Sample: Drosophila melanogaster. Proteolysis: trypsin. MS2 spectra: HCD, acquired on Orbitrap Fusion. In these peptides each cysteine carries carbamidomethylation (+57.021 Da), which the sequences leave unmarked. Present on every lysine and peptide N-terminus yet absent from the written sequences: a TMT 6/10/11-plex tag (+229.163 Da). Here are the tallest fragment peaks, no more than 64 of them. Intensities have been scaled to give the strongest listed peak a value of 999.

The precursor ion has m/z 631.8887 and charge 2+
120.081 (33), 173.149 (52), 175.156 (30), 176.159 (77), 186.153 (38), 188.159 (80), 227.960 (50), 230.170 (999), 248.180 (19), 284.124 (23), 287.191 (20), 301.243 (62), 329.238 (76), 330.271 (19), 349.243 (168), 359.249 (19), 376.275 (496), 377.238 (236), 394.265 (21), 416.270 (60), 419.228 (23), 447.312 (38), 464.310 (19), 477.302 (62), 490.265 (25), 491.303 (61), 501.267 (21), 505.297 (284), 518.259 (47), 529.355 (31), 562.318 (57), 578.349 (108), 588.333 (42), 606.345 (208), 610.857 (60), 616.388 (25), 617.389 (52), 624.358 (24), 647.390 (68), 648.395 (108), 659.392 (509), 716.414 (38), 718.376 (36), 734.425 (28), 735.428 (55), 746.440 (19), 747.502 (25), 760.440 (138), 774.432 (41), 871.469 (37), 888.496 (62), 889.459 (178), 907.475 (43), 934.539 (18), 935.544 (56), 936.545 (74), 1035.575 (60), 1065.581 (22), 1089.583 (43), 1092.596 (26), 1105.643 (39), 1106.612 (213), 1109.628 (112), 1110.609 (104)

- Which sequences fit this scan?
  VSLSPSSK
Confidence: high
Other possibilities: none found

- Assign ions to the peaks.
  * 230.170 = whole tag
* 301.243 = a1
* 329.238 = b1
* 359.249 = y1-NH3
* 376.275 = y1
* 416.270 = b2
* 529.355 = b3
* 616.388 = b4
* 647.390 = y4
* 716.414 = y5-H2O
* 734.425 = y5
* 934.539 = y7